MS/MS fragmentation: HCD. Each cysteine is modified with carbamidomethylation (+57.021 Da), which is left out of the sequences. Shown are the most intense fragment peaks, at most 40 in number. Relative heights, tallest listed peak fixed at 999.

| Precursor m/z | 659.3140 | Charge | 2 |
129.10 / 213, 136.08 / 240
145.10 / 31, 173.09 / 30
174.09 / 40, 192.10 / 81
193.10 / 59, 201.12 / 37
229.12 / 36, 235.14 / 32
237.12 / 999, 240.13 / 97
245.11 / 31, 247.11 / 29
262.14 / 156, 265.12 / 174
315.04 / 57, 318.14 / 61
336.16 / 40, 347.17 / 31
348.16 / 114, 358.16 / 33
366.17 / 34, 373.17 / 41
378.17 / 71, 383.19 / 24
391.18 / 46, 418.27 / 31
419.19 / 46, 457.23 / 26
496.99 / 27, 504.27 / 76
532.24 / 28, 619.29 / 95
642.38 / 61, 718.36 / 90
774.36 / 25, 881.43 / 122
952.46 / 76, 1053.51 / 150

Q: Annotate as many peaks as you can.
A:
- immonium Y, 136.08
- internal-TA-CO, 145.10
- internal-TA, 173.09
- internal-DL-CO, 201.12
- internal-DL, 229.12
- a2, 237.12
- y2-NH3, 245.11
- b2-H2O, 247.11
- y2, 262.14
- b2, 265.12
- internal-YTA-H2O, 318.14
- internal-YTA, 336.16
- b3-H2O, 348.16
- internal-DLE, 358.16
- b3, 366.17
- y3-H2O, 373.17
- internal-YVD, 378.17
- y3, 391.18
- b4-H2O, 419.19
- internal-VDLE, 457.23
- y4, 504.27
- y5, 619.29
- y6, 718.36
- y7, 881.43
- y8, 952.46
- y9, 1053.51

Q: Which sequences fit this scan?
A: TYTAYVDLEKD
Certainty: very strong, 99%
Runners-up: none close

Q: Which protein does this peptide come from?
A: Tyrosine--tRNA ligase, cytoplasmic (YARS1, P54577), residues 288 to 298.

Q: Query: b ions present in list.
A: b2 and b3.